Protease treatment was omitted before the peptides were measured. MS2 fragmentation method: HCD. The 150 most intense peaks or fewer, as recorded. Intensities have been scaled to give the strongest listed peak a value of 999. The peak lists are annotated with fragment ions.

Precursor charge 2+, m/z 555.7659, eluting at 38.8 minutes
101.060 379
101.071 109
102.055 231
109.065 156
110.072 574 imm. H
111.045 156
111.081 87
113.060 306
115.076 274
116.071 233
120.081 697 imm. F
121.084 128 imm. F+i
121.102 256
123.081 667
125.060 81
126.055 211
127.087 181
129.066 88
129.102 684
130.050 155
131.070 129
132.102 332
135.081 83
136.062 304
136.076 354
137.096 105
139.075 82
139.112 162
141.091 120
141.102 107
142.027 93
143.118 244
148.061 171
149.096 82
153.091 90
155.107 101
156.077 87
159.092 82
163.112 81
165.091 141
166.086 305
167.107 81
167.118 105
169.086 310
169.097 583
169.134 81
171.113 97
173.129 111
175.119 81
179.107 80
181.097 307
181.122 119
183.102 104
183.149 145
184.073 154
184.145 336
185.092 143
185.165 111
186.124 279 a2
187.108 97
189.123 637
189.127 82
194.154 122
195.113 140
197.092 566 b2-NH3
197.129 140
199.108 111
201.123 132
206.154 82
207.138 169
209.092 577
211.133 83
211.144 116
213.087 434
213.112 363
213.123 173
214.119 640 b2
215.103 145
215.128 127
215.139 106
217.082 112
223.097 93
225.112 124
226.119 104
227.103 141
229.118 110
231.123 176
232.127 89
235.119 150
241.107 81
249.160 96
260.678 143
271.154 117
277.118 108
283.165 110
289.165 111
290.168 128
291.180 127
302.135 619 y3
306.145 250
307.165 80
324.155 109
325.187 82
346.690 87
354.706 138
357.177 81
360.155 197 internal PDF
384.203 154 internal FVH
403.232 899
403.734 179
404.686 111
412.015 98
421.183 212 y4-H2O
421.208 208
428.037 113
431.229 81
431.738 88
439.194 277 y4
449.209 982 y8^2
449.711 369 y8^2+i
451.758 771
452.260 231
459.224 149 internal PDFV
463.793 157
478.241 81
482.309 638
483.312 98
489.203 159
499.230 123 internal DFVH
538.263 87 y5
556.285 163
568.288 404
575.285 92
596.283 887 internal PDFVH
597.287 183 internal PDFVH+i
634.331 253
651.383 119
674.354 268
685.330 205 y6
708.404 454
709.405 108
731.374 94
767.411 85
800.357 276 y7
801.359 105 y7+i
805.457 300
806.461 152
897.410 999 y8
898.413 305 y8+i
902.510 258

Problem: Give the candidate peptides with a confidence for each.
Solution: VNPDFVHPDA (prob. 0.99)

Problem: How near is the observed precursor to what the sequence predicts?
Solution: The deviation from the calculated m/z of 555.7644 is +2.8 ppm.

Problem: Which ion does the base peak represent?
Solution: The peak at m/z 897.410 belongs to y8, i.e. the last 8 residues (PDFVHPDA), charge 1+.